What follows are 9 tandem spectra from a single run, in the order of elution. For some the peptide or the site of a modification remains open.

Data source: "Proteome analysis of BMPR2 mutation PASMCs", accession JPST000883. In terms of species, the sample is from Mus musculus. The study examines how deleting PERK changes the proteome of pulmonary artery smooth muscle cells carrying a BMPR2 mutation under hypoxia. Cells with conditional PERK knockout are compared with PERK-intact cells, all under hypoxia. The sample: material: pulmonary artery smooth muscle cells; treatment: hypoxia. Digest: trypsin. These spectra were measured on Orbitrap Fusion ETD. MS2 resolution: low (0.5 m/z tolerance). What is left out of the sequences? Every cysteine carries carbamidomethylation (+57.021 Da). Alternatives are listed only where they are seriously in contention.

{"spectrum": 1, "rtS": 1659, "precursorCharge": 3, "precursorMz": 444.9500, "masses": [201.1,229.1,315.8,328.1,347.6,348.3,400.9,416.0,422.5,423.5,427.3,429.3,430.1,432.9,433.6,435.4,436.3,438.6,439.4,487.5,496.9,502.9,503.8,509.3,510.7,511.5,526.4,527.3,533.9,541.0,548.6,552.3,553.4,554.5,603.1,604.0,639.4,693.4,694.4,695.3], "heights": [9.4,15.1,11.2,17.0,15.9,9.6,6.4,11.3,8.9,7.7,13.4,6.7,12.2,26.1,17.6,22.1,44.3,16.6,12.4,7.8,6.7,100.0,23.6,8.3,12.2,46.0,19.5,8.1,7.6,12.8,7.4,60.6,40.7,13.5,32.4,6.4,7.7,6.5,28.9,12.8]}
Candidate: KVIGQLPLHTVK - 0.99
Mods: none
Source protein: E3 ubiquitin-protein ligase RNF149 (Rnf149, Q3U2C5)
Assigned peaks: 603.1 y11++, 694.4 y6+, 526.4 b5+, 229.1 y2-NH3+, 695.3 y6+ M+1, 509.3 b5-NH3+, 527.3 b5+ M+1, 639.4 b6+, 496.9 y9++

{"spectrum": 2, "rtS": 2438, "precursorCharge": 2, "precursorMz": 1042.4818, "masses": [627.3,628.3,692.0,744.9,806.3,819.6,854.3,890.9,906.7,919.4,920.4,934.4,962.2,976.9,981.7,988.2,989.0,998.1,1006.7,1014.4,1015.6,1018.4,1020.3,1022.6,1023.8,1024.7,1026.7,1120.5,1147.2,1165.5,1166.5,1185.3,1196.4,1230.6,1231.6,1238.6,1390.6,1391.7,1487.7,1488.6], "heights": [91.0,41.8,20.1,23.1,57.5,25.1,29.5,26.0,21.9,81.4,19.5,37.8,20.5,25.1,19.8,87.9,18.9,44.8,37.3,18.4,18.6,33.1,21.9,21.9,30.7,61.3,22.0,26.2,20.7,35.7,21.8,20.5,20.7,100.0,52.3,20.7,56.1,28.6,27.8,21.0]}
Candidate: MGDVYKCPVDLPTATCEK - 0.90
Mods: only the fixed ones
Source protein: Integrin alpha-2 (Itga2, Q62469)
Assigned peaks: 1230.6 y11+, 919.4 y8+, 806.3 y7+, 1390.6 y12+, 1231.6 y11+ M+1, 934.4 b8-NH3+, 1165.5 b10+, 854.3 b7+, 1391.7 y12+ M+1, 890.9 y15++, 976.9 y17++, 1166.5 b10+ M+1, 920.4 y8+ M+1

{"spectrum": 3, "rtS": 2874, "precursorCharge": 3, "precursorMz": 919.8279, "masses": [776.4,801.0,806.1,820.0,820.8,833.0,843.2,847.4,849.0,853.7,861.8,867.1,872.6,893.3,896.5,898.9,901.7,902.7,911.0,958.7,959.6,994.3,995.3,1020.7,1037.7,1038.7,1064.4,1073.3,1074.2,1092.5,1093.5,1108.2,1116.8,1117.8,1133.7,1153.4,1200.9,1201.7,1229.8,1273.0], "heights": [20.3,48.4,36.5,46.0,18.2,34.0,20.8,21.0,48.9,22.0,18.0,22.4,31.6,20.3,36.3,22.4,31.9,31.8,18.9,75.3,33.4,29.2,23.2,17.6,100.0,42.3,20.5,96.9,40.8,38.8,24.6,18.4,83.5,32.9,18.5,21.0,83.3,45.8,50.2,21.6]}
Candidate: AAASGPASASAPAAEILLTPAREERPPR - 0.90
Mods: none
Source protein: Integral membrane protein 2C (Itm2c, Q91VK4)
Assigned peaks: 1037.7 y19++, 1073.3 y20++, 1116.8 y21++, 1200.9 y23++, 958.7 y17++, 849.0 y25+++, 801.0 y23+++, 820.0 y24+++, 896.5 y27+++, 872.6 y26+++, 994.3 y18++, 1273.0 y25++

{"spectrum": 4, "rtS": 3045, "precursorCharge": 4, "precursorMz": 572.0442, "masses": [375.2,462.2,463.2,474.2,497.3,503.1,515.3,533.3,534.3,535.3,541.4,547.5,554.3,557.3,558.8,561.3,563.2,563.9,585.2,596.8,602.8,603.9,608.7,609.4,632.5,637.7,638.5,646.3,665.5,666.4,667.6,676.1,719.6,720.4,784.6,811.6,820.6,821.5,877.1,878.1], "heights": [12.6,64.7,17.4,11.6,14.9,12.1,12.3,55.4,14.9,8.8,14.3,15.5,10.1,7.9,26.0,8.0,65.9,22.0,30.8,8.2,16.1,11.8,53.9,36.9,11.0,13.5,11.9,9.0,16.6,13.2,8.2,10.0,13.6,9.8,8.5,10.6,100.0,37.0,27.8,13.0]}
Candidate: LAMLQEHVGNLGSSSDLASTVR - 0.99
Mods: none
Source protein: Cytoskeleton-associated protein 4 (Ckap4, Q8BMK4)
Assigned peaks: 820.6 b16++, 462.2 y4+, 533.3 y5+, 877.1 b17++, 463.2 y4+ M+1, 547.5 b10++, 534.3 y5+ M+1, 719.6 b14++, 375.2 y3+, 515.3 y5-H2O+, 632.5 b12++, 676.1 b13++, 646.3 y6+, 596.8 y12++, 557.3 b5+

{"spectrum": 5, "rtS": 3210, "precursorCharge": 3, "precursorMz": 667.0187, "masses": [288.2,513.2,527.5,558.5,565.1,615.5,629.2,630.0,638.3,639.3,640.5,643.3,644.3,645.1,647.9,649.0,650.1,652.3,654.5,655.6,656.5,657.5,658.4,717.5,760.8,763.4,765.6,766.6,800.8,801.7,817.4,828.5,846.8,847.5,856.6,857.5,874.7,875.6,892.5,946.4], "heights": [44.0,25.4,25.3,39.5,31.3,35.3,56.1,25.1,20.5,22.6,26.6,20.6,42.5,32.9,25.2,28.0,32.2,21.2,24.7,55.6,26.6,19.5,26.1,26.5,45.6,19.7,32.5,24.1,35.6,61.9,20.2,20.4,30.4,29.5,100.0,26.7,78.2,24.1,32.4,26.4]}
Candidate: GGHFAAFEEPKLLAQDIR - 0.90
Mods: none
Source protein: Epoxide hydrolase 1 (Ephx1, Q9D379)
Assigned peaks: 856.6 b16++, 874.7 y15++, 629.2 y16+++, 288.2 y2+, 800.8 y14++, 765.6 y13++, 847.5 b16-H2O++, 946.4 b9+, 527.5 y9++, 828.5 y7+, 817.4 b8+

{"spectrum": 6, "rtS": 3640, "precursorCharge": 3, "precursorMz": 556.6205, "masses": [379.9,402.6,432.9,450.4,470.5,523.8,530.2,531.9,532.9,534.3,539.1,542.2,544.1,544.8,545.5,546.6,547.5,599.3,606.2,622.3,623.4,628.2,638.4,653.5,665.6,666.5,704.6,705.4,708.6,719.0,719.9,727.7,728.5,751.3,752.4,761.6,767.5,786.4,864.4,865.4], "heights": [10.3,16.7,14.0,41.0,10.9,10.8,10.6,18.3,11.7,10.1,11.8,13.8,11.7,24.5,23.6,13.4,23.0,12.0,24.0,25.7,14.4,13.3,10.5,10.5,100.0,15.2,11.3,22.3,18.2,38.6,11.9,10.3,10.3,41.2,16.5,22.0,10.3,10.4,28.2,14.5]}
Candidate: VNMFNPTLEAQYIK - 0.90
Mods: none
Source protein: Lactadherin (Mfge8, P21956)
Assigned peaks: 751.3 y6+, 450.4 b8-H2O++, 719.0 y12-H2O++, 864.4 y7+, 622.3 y5+, 606.2 b5+, 761.6 b13++, 531.9 y9++, 402.6 b7++, 752.4 y6+ M+1, 865.4 y7+ M+1, 432.9 y7++, 523.8 b9++

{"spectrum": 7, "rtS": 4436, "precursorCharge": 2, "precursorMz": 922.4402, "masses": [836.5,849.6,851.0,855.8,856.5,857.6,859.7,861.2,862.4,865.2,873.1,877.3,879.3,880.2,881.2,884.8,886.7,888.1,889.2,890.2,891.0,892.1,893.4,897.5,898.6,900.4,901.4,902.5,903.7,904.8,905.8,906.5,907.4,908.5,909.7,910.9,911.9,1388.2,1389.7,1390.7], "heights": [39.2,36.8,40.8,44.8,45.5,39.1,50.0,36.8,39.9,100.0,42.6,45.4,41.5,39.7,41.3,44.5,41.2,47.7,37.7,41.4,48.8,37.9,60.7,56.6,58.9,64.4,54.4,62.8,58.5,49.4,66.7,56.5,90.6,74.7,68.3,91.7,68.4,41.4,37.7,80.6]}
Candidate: HNPTETILFMGQVMEP - 0.60
Assigned peaks: 906.5 b8+

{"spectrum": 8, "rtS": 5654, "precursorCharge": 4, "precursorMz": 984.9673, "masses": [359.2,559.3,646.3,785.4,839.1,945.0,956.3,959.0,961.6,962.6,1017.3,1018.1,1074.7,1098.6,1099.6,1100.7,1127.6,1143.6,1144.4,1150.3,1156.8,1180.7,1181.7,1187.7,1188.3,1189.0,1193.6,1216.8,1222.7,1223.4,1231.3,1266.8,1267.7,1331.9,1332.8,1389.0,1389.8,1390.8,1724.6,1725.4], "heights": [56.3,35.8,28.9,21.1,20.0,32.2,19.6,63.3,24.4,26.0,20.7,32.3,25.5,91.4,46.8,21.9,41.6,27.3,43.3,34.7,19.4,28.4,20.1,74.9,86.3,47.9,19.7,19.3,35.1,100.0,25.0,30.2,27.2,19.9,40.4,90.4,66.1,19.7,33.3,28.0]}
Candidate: TYLLFFPNDEVMHQNLAYYTAMLGEEEASSISPR - 0.90
Mods: none
Source protein: Prolyl 3-hydroxylase 1 (P3h1, Q3V1T4)
Assigned peaks: 1389.0 b23++, 1187.7 y31+++, 359.2 y3+, 559.3 y5+, 1266.8 b21++, 646.3 y6+, 1180.7 b19++, 1143.6 y11-H2O+ or y30-H2O+++, 1231.3 b20++, 785.4 b6+, 1017.3 b17++, 1331.9 b22++, 1156.8 y21-H2O++

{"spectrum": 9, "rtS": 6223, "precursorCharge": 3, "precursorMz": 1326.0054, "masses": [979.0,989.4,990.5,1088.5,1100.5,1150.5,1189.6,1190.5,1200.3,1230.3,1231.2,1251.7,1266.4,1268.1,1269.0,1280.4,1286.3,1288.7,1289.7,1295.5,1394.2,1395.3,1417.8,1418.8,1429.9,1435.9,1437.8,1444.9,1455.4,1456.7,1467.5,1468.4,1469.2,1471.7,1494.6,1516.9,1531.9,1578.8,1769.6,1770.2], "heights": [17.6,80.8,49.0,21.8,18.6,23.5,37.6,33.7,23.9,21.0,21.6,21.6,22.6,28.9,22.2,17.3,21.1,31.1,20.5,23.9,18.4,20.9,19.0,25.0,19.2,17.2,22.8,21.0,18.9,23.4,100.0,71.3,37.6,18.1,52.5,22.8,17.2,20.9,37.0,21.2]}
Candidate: KYFPETWIWDLVVVSSSGVHEVEVTVPDTITEWK - 0.90
Mods: none
Source protein: Alpha-2-macroglobulin (A2M, Q7SIH1)
Assigned peaks: 989.4 y8+, 1494.6 b26++, 990.5 y8+ M+1, 1189.6 y10+, 1769.6 y31++, 1190.5 y10+ M+1, 1288.7 y11+, 1150.5 y21++, 1456.7 y26++, 1516.9 y13+, 1088.5 y9+, 1251.7 b9+, 1444.9 b25++, 1578.8 b12+, 1289.7 y11+ M+1, 1417.8 y12+, 1100.5 y20++, 1394.2 b24++, 1280.4 b22++, 1435.9 b25-H2O++